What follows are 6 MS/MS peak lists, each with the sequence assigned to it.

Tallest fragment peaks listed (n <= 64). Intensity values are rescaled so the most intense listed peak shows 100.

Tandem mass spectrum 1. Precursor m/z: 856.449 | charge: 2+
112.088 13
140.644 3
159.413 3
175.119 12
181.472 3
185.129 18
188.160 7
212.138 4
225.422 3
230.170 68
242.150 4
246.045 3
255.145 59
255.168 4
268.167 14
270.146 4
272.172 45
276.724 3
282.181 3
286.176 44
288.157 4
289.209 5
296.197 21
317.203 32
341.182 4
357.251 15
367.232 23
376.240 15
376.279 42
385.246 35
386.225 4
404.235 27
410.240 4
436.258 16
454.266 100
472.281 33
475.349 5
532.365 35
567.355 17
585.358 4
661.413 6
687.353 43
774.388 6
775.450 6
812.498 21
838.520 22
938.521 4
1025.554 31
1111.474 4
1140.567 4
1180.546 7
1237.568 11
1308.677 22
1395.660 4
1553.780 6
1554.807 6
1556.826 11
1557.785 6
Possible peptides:
  (+229.16)-SSPADSYNEGVK(+229.16) (confidence 99%)
Ions assigned: 230.170 whole tag; 289.209 a(1); 317.203 b(1); 376.240 a(2); 376.279 y(1); 386.225 b(2)-H2O; 404.235 b(2); 475.349 y(2); 532.365 y(3); 661.413 y(4); 687.353 b(5); 774.388 b(6); 775.450 y(5); 938.521 y(6); 1025.554 y(7); 1140.567 y(8); 1180.546 b(9); 1237.568 b(10); 1308.677 y(10)

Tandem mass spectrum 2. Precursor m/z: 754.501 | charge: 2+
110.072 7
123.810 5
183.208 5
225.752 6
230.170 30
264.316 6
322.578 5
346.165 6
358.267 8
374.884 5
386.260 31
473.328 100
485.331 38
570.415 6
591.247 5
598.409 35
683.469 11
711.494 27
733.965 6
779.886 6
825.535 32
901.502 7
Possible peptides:
  (+229.16)-GVVLLNPIPK(+229.16) (confidence 99%)
Ions assigned: 230.170 whole tag; 358.267 a(2); 386.260 b(2); 473.328 y(2); 485.331 b(3); 570.415 a(4); 598.409 b(4); 683.469 y(4); 711.494 b(5); 825.535 b(6)

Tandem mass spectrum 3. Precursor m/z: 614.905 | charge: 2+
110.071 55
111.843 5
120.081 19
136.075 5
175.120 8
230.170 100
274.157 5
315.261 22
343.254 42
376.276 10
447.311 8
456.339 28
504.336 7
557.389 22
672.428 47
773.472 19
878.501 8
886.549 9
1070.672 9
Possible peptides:
  (+229.16)-ILTPAGAK(+229.16) (confidence 99%)
Ions assigned: 230.170 whole tag; 315.261 a(1); 343.254 b(1); 376.276 y(1); 447.311 y(2); 456.339 b(2); 504.336 y(3); 557.389 b(3); 672.428 y(5); 773.472 y(6); 886.549 y(7)

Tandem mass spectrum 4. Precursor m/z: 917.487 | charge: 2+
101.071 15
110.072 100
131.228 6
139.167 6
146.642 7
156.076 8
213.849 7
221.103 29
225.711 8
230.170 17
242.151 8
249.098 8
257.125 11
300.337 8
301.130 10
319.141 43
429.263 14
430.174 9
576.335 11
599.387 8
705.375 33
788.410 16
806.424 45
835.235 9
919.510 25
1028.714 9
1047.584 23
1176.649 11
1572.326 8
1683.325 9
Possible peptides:
  (+229.16)-AQFETLQQLVQHY (confidence 99%)
Ions assigned: 101.071 immonium Q; 110.072 immonium H; 230.170 whole tag; 242.151 int(LQ); 257.125 int(QQ); 301.130 y(2)-H2O; 319.141 y(2); 429.263 b(2); 430.174 y(3)-NH3; 576.335 b(3); 705.375 b(4); 788.410 b(5)-H2O; 806.424 b(5); 919.510 b(6)

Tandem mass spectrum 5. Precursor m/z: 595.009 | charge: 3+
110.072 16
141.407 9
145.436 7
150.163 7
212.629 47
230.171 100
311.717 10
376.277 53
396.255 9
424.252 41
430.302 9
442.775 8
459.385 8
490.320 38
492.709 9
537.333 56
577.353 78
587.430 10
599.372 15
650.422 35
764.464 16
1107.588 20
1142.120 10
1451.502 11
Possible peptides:
  (+229.16)-H(+57.02)LIGGLDDVSNK(+229.16) (confidence 90%)
Ions assigned: 110.072 immonium H; 212.629 b(1)^2; 230.171 whole tag; 376.277 y(1); 396.255 a(1); 424.252 b(1); 490.320 y(2); 537.333 b(2); 577.353 y(3); 650.422 b(3); 764.464 b(5)

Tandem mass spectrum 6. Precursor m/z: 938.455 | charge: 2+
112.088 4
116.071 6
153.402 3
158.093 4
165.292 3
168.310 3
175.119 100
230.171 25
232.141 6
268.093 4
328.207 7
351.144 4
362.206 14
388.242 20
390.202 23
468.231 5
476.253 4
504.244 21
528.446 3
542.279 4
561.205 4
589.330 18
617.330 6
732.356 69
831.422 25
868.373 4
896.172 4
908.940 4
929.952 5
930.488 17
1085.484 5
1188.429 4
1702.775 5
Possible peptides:
  (+229.16)-C(+57.02)NIDVVC(+57.02)PEGDGRR (confidence 99%)
Ions assigned: 112.088 immonium R-NH3; 158.093 y(1)-NH3; 175.119 y(1); 230.171 whole tag; 362.206 a(1); 388.242 y(3); 390.202 b(1); 476.253 a(2); 504.244 b(2); 542.279 y(5)-H2O; 589.330 a(3); 617.330 b(3); 732.356 b(4); 831.422 b(5); 930.488 b(6)

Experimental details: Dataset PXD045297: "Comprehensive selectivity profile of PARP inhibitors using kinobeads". Sample origin: Homo sapiens. Lysate mix (HEK293, K-562, placenta, HepG2) incubated with kinobeads and inhibitor dose series (30 uM start, 5-fold dilution); TMT labelled, no offline fractionation, Orbitrap LC-MS/MS. Protein cleavage by trypsin.